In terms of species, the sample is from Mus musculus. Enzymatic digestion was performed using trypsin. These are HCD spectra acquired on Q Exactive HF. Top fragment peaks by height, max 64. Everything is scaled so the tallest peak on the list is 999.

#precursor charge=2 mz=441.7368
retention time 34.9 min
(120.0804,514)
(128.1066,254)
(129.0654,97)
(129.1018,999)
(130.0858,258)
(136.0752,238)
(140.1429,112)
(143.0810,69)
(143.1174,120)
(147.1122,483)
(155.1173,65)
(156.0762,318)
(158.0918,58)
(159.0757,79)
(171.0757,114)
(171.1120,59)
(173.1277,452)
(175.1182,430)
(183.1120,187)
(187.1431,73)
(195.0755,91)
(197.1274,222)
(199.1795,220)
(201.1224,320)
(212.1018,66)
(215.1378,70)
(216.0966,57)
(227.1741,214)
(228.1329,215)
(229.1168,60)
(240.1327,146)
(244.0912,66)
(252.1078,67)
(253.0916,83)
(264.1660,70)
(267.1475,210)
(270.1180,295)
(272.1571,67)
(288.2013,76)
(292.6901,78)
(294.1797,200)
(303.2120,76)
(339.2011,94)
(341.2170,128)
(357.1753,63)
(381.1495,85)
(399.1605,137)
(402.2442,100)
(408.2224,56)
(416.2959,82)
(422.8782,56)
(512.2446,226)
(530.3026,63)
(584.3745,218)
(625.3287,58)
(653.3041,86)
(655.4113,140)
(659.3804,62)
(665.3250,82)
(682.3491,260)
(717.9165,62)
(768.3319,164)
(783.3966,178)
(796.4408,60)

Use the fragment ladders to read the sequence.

The neutral mass of the precursor (m/z 441.7368, 2+) is 881.459 Da.

Reading from the C-terminal end, the y series starts at water plus a proton (19.018):
y1 156.0762: +137.0584 = H
y2 270.1180: +114.0418 = N
y3 399.1605: +129.0425 = E
y4 512.2446: +113.0841 = L/I
y5 625.3287: +113.0841 = L/I
y6 682.3491: +57.0204 = G
y7 783.3966: +101.0475 = T
Gap between the last y ion and the whole peptide (MH+): 99.07 = V

Sequence matched: VTGLLENH (theoretical mass 881.461 Da). Telling L from I takes more than these masses.

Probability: 0.99
Labelled peaks: 156.08 -> y(1) | 270.12 -> y(2) | 399.16 -> y(3) | 512.24 -> y(4) | 625.33 -> y(5) | 682.35 -> y(6) | 783.40 -> y(7) | 201.12 -> b(2) | 252.11 -> y(2)-H2O | 253.09 -> y(2)-NH3 | 381.15 -> y(3)-H2O | 665.33 -> y(6)-NH3 | 183.11 -> b(2)-H2O | 240.13 -> b(3)-H2O | 173.13 -> a(2) | 272.16 -> TGL internal | 357.18 -> LEN internal